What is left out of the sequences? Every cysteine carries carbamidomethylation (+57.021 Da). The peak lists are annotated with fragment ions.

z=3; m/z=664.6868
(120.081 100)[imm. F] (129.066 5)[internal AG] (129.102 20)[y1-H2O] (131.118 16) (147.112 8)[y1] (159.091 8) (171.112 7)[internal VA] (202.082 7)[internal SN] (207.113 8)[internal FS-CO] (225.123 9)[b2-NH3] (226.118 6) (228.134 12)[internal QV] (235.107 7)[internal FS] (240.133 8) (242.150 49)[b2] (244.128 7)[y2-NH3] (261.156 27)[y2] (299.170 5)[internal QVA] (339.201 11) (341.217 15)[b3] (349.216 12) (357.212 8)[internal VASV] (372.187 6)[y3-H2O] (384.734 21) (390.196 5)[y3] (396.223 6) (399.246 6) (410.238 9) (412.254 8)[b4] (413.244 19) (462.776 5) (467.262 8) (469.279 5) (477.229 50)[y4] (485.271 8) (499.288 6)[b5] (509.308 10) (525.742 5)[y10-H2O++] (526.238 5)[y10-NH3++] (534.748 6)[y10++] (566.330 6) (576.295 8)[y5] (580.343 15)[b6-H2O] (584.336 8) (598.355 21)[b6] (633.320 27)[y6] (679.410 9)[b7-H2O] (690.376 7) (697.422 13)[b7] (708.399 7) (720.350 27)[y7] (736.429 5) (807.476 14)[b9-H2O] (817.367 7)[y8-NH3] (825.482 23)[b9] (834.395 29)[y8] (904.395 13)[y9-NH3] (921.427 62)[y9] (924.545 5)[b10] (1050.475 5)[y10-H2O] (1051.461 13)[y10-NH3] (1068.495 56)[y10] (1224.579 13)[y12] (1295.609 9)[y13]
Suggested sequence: IQVASVVAGVFSNSGVSENK (confidence 99%)
Mods: none; Calculated mass: 1991.0324 Da; Matched intensity: 80%; Cleavages seen: 18 of 19; Protein match: NAD(P)-binding domain-containing protein (AXG93_960s1210, A0A176VIE5); Position in protein: 393-412; Protein's organism: Marchantia polymorpha; Order not shown by the fragments: I1-Q2

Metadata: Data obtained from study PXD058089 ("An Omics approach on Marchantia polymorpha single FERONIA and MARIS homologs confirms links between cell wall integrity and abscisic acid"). Taxon: Marchantia polymorpha. Conditions of this sample: run type: fraction series; material: thallus with rhizoids; pooled conditions: Tak-1, Tak-2, Mpfer-1, Mpmri-1; extract: strong cation exchange fractionation; fraction: SCX fraction 5. Digestion was done with trypsin. Fragmentation by HCD; spectra measured on Q Exactive Plus.